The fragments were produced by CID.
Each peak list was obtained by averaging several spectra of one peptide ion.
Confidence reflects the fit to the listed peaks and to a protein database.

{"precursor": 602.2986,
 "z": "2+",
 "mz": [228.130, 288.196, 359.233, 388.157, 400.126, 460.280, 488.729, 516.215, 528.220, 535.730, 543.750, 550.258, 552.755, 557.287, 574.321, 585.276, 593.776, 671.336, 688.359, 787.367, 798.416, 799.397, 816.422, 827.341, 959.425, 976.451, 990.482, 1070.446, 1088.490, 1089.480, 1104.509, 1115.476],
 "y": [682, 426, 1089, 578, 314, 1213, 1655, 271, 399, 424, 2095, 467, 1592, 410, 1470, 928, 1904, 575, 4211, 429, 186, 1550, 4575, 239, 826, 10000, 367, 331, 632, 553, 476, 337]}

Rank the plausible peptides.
{"VQC(+57.02)QNNTALR": "very strong, 99%"}

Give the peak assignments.
288.20  y2
359.23  y3
460.28  y4
574.32  y5
688.36  y6
816.42  y7
976.45  y8
488.73  y8++
1104.51  y9
552.76  y9++
228.13  b2
388.16  b3
516.22  b4
557.29  y5-NH3
671.34  y6-NH3
798.42  y7-H2O
799.40  y7-NH3
959.43  y8-NH3
543.75  y9-H2O++
827.34  b7-H2O
593.78  parent-NH3++

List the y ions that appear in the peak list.
y2, y3, y4, y5, y6, y7, y8 and y9.

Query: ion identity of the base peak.
Peak at m/z 976.451, assigned y8: the last 8 residues (CQNNTALR), charge 1+.

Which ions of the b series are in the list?
b2, b3 and b4.